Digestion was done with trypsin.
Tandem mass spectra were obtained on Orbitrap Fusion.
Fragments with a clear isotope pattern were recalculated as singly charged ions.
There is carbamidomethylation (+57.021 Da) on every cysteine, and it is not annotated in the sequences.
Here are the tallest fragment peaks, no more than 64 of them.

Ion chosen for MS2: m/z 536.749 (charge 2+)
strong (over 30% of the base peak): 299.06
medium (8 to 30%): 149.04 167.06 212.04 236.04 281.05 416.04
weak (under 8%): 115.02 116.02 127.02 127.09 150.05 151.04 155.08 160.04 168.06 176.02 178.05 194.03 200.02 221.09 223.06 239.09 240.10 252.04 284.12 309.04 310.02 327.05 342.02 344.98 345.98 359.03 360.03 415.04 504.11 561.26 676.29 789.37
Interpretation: GPELDEEQR (prob. 0.90)
Modifications: none
Monoisotopic mass: 1071.4833 Da
Explained intensity: 4%
Cleavages seen: 4 of 8
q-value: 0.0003
Labelled peaks: a2+ 127.09, b2+ 155.08, y5+ 676.29, y6+ 789.37, b3+ 284.12, y4+ 561.26